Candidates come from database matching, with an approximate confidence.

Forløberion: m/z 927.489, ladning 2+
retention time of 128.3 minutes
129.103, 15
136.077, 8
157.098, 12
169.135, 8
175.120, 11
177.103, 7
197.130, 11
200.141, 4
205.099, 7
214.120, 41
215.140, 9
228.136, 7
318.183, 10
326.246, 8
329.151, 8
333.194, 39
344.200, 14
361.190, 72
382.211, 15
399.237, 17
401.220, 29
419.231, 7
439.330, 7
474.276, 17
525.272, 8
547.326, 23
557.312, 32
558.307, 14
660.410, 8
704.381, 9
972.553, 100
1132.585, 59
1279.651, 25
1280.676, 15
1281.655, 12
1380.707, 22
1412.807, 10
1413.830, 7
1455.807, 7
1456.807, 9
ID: (carb)-LGFLTFC(cam)PTNLGTTIR (prob. 90%)
Modifications: carbamylation on the N-terminus and carbamidomethylation on C7; Elemental formula: C83H132N22O24S; Calculated monoisotopic mass: 1852.9506 Da; Explained intensity: 74%; Bond coverage: 10 of 15; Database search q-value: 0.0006; Protein: Arginine kinase (A0A4D5RY41); Protein positions: 265-280
Ions assigned: 972.55 = y9, 361.19 = b3, 1132.59 = y10, 214.12 = b2, 333.19 = a3, 557.31 = b5-H2O, 1279.65 = y11, 547.33 = y5, 1380.71 = y12, 474.28 = b4, 129.10 = a1, 157.10 = b1, 175.12 = y1, 197.13 = internal LT-H2O, 318.18 = internal GFL, 215.14 = internal LT, 704.38 = b6-H2O, 660.41 = y6, 177.10 = internal GF-CO, 419.23 = internal GFLT, 205.10 = internal GF, 228.14 = internal NL, 200.14 = internal NL-CO

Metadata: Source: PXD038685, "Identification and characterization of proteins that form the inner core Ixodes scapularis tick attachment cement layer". Organisms in this study: Ixodes scapularis and Oryctolagus cuniculus. Recorded for this sample: extract: urea protein extract, trypsin digest. The sample was digested using trypsin. The data come from Q Exactive HF.